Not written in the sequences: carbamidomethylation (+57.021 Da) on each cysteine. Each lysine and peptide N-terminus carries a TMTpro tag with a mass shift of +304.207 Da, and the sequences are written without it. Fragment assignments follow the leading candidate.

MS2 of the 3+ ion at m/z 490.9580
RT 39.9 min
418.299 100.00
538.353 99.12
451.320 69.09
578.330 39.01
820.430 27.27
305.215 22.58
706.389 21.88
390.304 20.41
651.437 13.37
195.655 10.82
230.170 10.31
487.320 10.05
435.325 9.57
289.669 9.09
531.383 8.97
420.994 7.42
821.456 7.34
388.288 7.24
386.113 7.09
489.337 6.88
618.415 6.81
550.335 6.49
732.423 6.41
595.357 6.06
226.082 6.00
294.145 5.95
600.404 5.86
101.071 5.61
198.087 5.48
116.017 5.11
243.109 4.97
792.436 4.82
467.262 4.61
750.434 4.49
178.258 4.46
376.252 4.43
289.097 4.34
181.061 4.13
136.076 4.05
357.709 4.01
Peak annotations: b1 at 418.299; y2 at 538.353; y1 at 451.320; b2 at 578.330; b4 at 820.430; tag ion at 305.215; b3 at 706.389; a1 at 390.304; y3 at 651.437; a2 at 550.335; Q immonium at 101.071; int QN at 243.109; a4 at 792.436; int CQ at 289.097
Candidates:
* ICQNLSK [0.99]
PTMs: only the fixed ones | Chemical formula: C51[13C]14H113N13[15N]4O18S | Precursor error: +0.0 ppm | Matched intensity: 72% | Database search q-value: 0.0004 | Protein match: Vitamin D-binding protein (Gc, P21614) | Location: 285-291 | Taxon: Mus musculus | Observed mass: 1469.852 Da | Order taken from the database: none

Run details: Sample: Mus musculus. The protease used was trypsin. Instrument used: Orbitrap Fusion Lumos. Fragmentation used: HCD.